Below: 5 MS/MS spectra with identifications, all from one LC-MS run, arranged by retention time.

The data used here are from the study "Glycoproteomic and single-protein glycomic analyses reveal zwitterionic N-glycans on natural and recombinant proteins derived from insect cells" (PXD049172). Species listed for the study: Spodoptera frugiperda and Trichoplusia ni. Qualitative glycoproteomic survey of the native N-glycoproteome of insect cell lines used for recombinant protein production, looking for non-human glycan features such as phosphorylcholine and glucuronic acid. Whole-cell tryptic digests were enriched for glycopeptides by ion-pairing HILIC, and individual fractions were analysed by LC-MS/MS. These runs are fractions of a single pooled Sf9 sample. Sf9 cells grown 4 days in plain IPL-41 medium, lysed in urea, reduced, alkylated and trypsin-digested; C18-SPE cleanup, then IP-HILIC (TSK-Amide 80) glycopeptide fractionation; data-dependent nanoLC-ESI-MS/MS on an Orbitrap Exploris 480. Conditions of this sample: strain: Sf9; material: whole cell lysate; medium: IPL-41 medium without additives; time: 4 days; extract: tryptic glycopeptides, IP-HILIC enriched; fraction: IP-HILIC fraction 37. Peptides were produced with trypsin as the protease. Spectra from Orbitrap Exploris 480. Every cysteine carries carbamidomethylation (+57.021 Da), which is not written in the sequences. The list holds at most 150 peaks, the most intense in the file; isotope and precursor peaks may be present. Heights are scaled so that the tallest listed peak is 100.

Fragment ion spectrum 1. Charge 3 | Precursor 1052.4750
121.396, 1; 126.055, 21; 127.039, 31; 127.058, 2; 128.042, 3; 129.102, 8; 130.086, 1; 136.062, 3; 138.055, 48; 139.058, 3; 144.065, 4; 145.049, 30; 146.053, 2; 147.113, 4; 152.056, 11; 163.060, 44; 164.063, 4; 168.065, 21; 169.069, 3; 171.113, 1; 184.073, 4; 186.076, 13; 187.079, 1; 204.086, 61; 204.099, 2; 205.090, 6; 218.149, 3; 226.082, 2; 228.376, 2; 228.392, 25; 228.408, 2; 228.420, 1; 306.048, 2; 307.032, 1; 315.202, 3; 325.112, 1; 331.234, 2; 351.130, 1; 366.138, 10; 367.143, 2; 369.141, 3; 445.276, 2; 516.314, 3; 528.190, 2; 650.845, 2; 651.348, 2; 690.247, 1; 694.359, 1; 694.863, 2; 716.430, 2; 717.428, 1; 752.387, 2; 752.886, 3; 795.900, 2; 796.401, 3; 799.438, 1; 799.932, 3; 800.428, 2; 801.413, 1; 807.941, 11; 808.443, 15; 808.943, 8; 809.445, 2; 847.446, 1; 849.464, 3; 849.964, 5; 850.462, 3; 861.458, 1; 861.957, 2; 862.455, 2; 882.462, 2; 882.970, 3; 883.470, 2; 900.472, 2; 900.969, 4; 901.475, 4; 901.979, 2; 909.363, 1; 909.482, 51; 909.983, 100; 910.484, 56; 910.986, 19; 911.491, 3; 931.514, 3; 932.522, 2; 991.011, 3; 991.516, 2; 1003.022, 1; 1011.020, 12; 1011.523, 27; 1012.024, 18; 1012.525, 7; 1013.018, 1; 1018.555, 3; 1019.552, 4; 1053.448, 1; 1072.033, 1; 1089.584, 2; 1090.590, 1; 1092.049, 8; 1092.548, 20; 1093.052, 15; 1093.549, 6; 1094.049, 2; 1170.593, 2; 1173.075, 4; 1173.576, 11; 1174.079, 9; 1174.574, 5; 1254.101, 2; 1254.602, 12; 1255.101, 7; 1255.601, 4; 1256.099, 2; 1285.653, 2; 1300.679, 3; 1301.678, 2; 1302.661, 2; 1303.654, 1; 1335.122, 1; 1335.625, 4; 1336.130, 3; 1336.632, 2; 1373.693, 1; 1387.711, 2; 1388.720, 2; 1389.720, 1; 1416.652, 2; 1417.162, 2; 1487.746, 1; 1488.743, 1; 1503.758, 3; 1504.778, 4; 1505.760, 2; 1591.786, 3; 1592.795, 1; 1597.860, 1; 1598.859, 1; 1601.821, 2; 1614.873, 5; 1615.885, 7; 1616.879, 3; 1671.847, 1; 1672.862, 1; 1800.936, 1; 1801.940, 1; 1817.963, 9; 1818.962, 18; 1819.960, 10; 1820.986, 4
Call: KVSPN(HexNAc2Hex7)ASGSASIANLAK
How sure: 90%
Ion assignments: y1 at 147.113; y2 at 218.149; y3 at 331.234; y4 at 445.276; y5 at 516.314; y7 at 716.430; y10 at 931.514; y11 at 1018.555; y12 at 1089.584; y14 at 1300.679; y14²⁺ at 650.845; y15 at 1387.711; y15²⁺ at 694.359; b3 at 315.202; b13 at 1170.593; y1-H2O at 129.102; y1-NH3 at 130.086; HexNAc fragment oxonium at 138.055; HexNAc fragment oxonium at 144.065; HexNAc-2H2O oxonium at 168.065; HexNAc-H2O oxonium at 186.076; HexNAc oxonium at 204.086; HexHexNAc oxonium at 366.138; Hex2HexNAc oxonium at 528.190; Y0²⁺ at 807.941; Y1²⁺ at 909.482; Y2²⁺ at 1011.020; Y3²⁺ at 1092.049; Y4²⁺ at 1173.075; Y5²⁺ at 1254.101; Y0 at 1614.873; Y1 at 1817.963; HexNAc fragment oxonium 13C at 139.058; HexNAc-2H2O oxonium 13C at 169.069; HexNAc-H2O oxonium 13C at 187.079; HexNAc oxonium 13C at 205.090; HexHexNAc oxonium 13C at 367.143; y14²⁺ 13C at 651.348; y15²⁺ 13C at 694.863; y7 13C at 717.428; Y0²⁺ 13C at 808.443; Y0²⁺ 13C2 at 808.943; Y0²⁺ 13C3 at 809.445; Y1²⁺ 13C at 909.983; Y1²⁺ 13C2 at 910.484; Y1²⁺ 13C3 at 910.986; y10 13C at 932.522; Y2²⁺ 13C at 1011.523; Y2²⁺ 13C2 at 1012.024; Y2²⁺ 13C3 at 1012.525; y11 13C at 1019.552; y12 13C at 1090.590; Y4²⁺ 13C at 1173.576; Y4²⁺ 13C2 at 1174.079; Y4²⁺ 13C3 at 1174.574; y14 13C at 1301.678; y15 13C at 1388.720; y15 13C2 at 1389.720; Y0 13C at 1615.885; Y0 13C2 at 1616.879; Y1 13C at 1818.962; Y1 13C2 at 1819.960

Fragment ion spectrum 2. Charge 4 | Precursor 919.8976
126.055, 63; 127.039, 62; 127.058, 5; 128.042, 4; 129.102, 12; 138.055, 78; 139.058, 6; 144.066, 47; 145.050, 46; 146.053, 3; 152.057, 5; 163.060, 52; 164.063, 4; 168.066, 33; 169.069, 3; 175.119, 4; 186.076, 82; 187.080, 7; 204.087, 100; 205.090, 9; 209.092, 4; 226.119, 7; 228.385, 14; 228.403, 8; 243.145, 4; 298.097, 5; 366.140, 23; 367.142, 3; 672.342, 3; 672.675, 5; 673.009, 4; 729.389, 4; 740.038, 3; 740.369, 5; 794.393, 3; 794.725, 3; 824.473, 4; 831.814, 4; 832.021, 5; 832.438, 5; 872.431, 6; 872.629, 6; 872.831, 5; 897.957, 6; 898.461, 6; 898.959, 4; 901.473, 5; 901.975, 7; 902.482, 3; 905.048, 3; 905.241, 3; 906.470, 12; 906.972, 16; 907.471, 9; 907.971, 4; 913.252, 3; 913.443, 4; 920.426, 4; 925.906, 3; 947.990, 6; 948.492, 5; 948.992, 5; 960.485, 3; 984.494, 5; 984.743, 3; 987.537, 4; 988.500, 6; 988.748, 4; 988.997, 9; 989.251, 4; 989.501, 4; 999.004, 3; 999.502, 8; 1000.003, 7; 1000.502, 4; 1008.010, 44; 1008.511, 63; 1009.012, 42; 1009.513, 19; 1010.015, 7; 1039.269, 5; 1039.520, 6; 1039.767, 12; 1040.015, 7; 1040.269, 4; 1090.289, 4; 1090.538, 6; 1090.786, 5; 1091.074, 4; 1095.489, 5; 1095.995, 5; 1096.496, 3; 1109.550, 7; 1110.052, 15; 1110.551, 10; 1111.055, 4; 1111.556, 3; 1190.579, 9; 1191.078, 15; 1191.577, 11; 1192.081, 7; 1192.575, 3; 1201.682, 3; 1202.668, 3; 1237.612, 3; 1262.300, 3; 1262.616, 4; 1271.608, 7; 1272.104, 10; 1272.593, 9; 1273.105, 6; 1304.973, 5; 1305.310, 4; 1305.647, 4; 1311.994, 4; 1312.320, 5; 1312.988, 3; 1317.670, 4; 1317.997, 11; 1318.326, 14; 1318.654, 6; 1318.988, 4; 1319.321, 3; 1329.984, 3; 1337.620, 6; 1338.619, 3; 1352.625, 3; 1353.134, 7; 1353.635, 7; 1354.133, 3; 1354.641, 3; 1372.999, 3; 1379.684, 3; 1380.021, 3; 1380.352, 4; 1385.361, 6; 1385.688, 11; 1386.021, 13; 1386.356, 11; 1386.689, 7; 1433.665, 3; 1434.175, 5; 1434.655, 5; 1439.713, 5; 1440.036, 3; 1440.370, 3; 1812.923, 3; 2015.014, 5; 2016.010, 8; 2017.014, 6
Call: CHKN(HexNAc2Hex9)ATLYSALQLHR
How sure: 90%
Ion assignments: y1 at 175.119; y7 at 824.473; y8 at 987.537; b2 at 298.097; HexNAc fragment oxonium at 138.055; HexNAc fragment oxonium at 144.066; HexNAc-2H2O oxonium at 168.066; HexNAc-H2O oxonium at 186.076; HexNAc oxonium at 204.087; HexHexNAc oxonium at 366.140; Y1³⁺ at 672.342; Y2³⁺ at 740.038; Y0²⁺ at 906.470; Y1²⁺ at 1008.010; Y2²⁺ at 1109.550; Y3²⁺ at 1190.579; Y4²⁺ at 1271.608; Y5²⁺ at 1352.625; Y1 at 2015.014; int KN at 243.145; HexNAc fragment oxonium 13C at 139.058; HexNAc-2H2O oxonium 13C at 169.069; HexNAc-H2O oxonium 13C at 187.080; HexNAc oxonium 13C at 205.090; HexHexNAc oxonium 13C at 367.142; Y1³⁺ 13C at 672.675; Y1³⁺ 13C2 at 673.009; Y2³⁺ 13C at 740.369; Y0²⁺ 13C at 906.972; Y0²⁺ 13C2 at 907.471; Y0²⁺ 13C3 at 907.971; Y1²⁺ 13C at 1008.511; Y1²⁺ 13C2 at 1009.012; Y1²⁺ 13C3 at 1009.513; Y2²⁺ 13C at 1110.052; Y2²⁺ 13C2 at 1110.551; Y2²⁺ 13C3 at 1111.055; Y3²⁺ 13C at 1191.078; Y3²⁺ 13C2 at 1191.577; Y3²⁺ 13C3 at 1192.081; Y4²⁺ 13C at 1272.104; Y5²⁺ 13C at 1353.134; Y5²⁺ 13C2 at 1353.635; Y5²⁺ 13C3 at 1354.133; Y1 13C at 2016.010; Y1 13C2 at 2017.014

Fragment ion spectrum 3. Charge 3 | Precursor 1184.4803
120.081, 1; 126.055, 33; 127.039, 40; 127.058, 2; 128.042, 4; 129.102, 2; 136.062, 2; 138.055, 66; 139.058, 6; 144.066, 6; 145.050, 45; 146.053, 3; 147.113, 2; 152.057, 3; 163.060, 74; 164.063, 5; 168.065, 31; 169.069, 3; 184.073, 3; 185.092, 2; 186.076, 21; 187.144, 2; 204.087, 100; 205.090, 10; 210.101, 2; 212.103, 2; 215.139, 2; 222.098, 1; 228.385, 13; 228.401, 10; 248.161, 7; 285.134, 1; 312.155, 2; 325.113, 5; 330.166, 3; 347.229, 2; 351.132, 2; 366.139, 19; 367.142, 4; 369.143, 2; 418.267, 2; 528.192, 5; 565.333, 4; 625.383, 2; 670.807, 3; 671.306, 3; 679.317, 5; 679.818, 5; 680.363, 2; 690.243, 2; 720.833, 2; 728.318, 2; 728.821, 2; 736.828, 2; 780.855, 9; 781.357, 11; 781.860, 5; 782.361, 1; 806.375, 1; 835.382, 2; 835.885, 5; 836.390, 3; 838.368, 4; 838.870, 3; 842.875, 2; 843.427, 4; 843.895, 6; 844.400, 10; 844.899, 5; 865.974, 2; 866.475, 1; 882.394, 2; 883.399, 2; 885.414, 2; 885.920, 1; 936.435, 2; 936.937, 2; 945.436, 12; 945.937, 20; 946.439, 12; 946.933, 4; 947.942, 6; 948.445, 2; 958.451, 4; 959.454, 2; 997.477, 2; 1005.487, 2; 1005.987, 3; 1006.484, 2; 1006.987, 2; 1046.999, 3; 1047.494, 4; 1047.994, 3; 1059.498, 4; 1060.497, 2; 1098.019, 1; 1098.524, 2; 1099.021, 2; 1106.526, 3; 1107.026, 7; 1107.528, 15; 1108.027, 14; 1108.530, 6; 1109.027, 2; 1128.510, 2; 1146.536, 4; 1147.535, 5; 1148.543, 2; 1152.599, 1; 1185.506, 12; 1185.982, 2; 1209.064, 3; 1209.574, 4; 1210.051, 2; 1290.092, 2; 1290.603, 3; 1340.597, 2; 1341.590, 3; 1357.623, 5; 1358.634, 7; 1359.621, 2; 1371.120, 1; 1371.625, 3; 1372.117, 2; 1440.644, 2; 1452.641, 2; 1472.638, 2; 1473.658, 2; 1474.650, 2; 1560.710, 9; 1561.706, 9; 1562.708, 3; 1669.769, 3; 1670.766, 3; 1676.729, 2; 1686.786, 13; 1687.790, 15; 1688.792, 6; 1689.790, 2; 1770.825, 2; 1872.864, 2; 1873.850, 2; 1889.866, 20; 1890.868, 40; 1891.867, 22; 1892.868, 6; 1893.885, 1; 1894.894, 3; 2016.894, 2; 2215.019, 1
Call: LTDPN(HexNAc2Hex9)STDYDFAVTK
How sure: 90%
Ion assignments: y1 at 147.113; y2 at 248.161; y3 at 347.229; y4 at 418.267; y5 at 565.333; y6 at 680.363; y7 at 843.427; y8 at 958.451; y9 at 1059.498; y10 at 1146.536; y12 at 1357.623; y12²⁺ at 679.317; y13²⁺ at 736.828; b2 at 215.139; b3 at 330.166; y1-H2O at 129.102; y10-H2O at 1128.510; y12-NH3 at 1340.597; y12-NH3²⁺ at 670.807; y13-NH3²⁺ at 728.318; b3-H2O at 312.155; a2 at 187.144; HexNAc fragment oxonium at 138.055; HexNAc fragment oxonium at 144.066; HexNAc-2H2O oxonium at 168.065; HexNAc-H2O oxonium at 186.076; HexNAc oxonium at 204.087; HexHexNAc oxonium at 366.139; Hex2HexNAc oxonium at 528.192; Y0²⁺ at 843.895; Y1²⁺ at 945.436; Y0 at 1686.786; Y1 at 1889.866; int PN at 212.103; HexNAc fragment oxonium 13C at 139.058; HexNAc-2H2O oxonium 13C at 169.069; HexNAc oxonium 13C at 205.090; HexHexNAc oxonium 13C at 367.142; y12-NH3²⁺ 13C at 671.306; y12²⁺ 13C at 679.818; y13-NH3²⁺ 13C at 728.821; Y0²⁺ 13C at 844.400; Y0²⁺ 13C2 at 844.899; Y1²⁺ 13C at 945.937; Y1²⁺ 13C2 at 946.439; Y1²⁺ 13C3 at 946.933; y8 13C at 959.454; y9 13C at 1060.497; y10 13C at 1147.535; y10 13C2 at 1148.543; y12-NH3 13C at 1341.590; y12 13C at 1358.634; Y0 13C at 1687.790; Y0 13C2 at 1688.792; Y0 13C3 at 1689.790; Y1 13C at 1890.868; Y1 13C2 at 1891.867; Y1 13C3 at 1892.868

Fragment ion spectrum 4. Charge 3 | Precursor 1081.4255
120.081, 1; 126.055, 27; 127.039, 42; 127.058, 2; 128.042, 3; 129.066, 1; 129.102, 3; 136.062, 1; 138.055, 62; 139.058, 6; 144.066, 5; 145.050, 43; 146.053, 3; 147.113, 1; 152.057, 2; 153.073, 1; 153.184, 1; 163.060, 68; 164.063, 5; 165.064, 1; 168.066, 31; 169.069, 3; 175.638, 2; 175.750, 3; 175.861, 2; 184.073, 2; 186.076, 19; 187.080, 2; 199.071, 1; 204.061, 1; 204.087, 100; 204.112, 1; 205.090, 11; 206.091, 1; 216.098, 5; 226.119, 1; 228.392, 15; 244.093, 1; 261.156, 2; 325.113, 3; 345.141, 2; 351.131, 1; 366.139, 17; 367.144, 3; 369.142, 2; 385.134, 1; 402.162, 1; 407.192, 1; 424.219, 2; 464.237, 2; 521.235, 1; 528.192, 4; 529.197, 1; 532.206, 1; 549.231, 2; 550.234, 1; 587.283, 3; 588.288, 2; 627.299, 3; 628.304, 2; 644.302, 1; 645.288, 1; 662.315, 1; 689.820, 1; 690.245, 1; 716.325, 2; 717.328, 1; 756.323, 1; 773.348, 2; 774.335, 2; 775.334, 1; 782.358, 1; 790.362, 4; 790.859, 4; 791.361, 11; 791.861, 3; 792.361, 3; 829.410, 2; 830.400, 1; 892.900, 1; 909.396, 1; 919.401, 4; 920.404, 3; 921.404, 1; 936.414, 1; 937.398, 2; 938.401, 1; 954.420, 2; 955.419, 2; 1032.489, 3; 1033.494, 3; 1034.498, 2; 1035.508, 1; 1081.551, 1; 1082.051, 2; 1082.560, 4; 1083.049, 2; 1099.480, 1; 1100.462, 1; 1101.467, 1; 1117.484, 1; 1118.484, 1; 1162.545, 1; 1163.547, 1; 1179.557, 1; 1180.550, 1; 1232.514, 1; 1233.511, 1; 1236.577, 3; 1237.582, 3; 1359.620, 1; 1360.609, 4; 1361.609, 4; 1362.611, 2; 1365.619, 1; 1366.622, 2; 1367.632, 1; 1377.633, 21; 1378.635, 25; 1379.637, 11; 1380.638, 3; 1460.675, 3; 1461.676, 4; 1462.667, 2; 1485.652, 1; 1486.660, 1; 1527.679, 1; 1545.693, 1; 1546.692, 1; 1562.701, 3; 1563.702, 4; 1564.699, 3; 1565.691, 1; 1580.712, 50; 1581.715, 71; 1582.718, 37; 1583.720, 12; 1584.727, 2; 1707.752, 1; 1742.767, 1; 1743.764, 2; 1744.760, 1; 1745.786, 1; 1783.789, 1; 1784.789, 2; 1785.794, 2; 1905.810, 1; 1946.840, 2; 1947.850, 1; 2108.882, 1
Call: TNEGFLEYYN(HexNAc2Hex9)K
How sure: 90%
Ion assignments: y1 at 147.113; y2 at 261.156; y3 at 424.219; y4 at 587.283; y5 at 716.325; y6 at 829.410; y8 at 1033.494; y9 at 1162.545; b2 at 216.098; b3 at 345.141; b4 at 402.162; b5 at 549.231; b6 at 662.315; b7 at 791.361; b8 at 954.420; b9 at 1117.484; y1-H2O at 129.102; b2-NH3 at 199.071; b4-NH3 at 385.134; b5-NH3 at 532.206; b6-NH3 at 645.288; b7-H2O at 773.348; b7-NH3 at 774.335; b8-NH3 at 937.398; b9-NH3 at 1100.462; a5 at 521.235; HexNAc fragment oxonium at 138.055; HexNAc fragment oxonium at 144.066; HexNAc-2H2O oxonium at 168.066; HexNAc-H2O oxonium at 186.076; HexNAc oxonium at 204.087; HexHexNAc oxonium at 366.139; Hex2HexNAc oxonium at 528.192; Y0 at 1377.633; Y1 at 1580.712; Y2 at 1783.789; int NE at 244.093; HexNAc fragment oxonium 13C at 139.058; HexNAc-2H2O oxonium 13C at 169.069; HexNAc-H2O oxonium 13C at 187.080; HexNAc oxonium 13C at 205.090; HexNAc oxonium 13C2 at 206.091; HexHexNAc oxonium 13C at 367.144; Hex2HexNAc oxonium 13C at 529.197; b5 13C at 550.234; y4 13C at 588.288; y5 13C at 717.328; b7-NH3 13C at 775.334; b7 13C at 792.361; b8-NH3 13C at 938.401; b8 13C at 955.419; y8 13C at 1034.498; y8 13C2 at 1035.508; b9-NH3 13C at 1101.467; b9 13C at 1118.484; y9 13C at 1163.547; Y0 13C at 1378.635; Y0 13C2 at 1379.637; Y0 13C3 at 1380.638; Y1 13C at 1581.715; Y1 13C2 at 1582.718; Y1 13C3 at 1583.720; Y2 13C at 1784.789; Y2 13C2 at 1785.794

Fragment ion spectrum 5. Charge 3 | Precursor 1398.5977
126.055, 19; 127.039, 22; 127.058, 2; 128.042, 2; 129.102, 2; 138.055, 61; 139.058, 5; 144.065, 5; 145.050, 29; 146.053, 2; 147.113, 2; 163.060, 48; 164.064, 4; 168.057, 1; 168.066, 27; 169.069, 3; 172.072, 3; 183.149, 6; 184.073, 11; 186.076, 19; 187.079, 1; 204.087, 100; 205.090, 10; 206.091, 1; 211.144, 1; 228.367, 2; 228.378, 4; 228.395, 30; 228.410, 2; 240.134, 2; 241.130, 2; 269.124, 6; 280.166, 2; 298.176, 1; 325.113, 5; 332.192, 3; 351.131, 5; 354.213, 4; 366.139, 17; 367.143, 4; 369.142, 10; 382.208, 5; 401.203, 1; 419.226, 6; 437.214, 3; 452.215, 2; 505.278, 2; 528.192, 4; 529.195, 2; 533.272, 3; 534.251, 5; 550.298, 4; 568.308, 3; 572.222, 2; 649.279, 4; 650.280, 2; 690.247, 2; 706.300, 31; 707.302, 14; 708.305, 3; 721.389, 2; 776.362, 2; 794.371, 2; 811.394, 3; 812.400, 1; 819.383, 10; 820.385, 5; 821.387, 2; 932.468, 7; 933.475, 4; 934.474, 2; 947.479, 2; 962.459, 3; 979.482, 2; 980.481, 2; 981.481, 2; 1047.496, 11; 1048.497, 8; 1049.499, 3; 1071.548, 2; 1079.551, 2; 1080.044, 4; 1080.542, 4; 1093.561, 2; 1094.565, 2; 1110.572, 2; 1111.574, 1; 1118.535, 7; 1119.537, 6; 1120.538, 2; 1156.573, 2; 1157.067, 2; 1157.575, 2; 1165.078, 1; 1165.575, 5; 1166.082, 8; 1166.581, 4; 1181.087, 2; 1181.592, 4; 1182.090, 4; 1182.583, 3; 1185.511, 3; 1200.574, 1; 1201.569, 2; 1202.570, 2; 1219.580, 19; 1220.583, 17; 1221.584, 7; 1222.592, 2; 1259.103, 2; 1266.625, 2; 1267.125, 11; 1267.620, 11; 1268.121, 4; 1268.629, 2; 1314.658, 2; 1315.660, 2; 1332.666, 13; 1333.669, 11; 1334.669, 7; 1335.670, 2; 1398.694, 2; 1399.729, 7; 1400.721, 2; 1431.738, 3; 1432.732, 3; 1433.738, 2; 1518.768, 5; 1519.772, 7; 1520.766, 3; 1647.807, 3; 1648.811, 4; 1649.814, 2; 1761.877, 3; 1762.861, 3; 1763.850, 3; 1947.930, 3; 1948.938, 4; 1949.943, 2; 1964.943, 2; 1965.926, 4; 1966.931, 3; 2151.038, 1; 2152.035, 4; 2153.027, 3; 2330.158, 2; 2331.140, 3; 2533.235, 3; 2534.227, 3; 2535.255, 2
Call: GNPISVN(HexNAc2Hex9)ESVITADLIGDDSGQK
How sure: 90%
Ion assignments: y1 at 147.113; y3 at 332.192; y4 at 419.226; y5 at 534.251; y6 at 649.279; y7 at 706.300; y8 at 819.383; y9 at 932.468; y10 at 1047.496; y11 at 1118.535; y12 at 1219.580; y13 at 1332.666; y14 at 1431.738; y15 at 1518.768; y16 at 1647.807; y21²⁺ at 1079.551; b2 at 172.072; b3 at 269.124; b4 at 382.208; b6 at 568.308; b8 at 811.394; b11 at 1110.572; y1-H2O at 129.102; y12-H2O at 1201.569; y13-H2O at 1314.658; b5-NH3 at 452.215; b6-H2O at 550.298; b8-NH3 at 794.371; b10-H2O at 979.482; b11-NH3 at 1093.561; a3 at 241.130; a4 at 354.213; HexNAc fragment oxonium at 138.055; HexNAc fragment oxonium at 144.065; HexNAc-2H2O oxonium at 168.066; HexNAc-H2O oxonium at 186.076; HexNAc oxonium at 204.087; HexHexNAc oxonium at 366.139; Hex2HexNAc oxonium at 528.192; Y0²⁺ at 1165.078; Y1²⁺ at 1266.625; int PI-CO at 183.149; int PI at 211.144; int PIS-H2O at 280.166; int PIS at 298.176; int ITAD at 401.203; HexNAc fragment oxonium 13C at 139.058; HexNAc-2H2O oxonium 13C at 169.069; HexNAc-H2O oxonium 13C at 187.079; HexNAc oxonium 13C at 205.090; HexNAc oxonium 13C2 at 206.091; HexHexNAc oxonium 13C at 367.143; Hex2HexNAc oxonium 13C at 529.195; y6 13C at 650.280; y7 13C at 707.302; y7 13C2 at 708.305; b8 13C at 812.400; y8 13C at 820.385; y8 13C2 at 821.387; y9 13C at 933.475; y9 13C2 at 934.474; b10-H2O 13C at 980.481; b10-H2O 13C2 at 981.481; y10 13C at 1048.497; y10 13C2 at 1049.499; y21²⁺ 13C at 1080.044; y21²⁺ 13C2 at 1080.542; b11-NH3 13C at 1094.565; b11 13C at 1111.574; y11 13C at 1119.537; y11 13C2 at 1120.538; y12-H2O 13C at 1202.570; y12 13C at 1220.583; y12 13C2 at 1221.584; y12 13C3 at 1222.592; y13-H2O 13C at 1315.660; y13 13C at 1333.669; y13 13C2 at 1334.669; y13 13C3 at 1335.670; y14 13C at 1432.732; y14 13C2 at 1433.738; y15 13C at 1519.772; y15 13C2 at 1520.766; y16 13C at 1648.811; y16 13C2 at 1649.814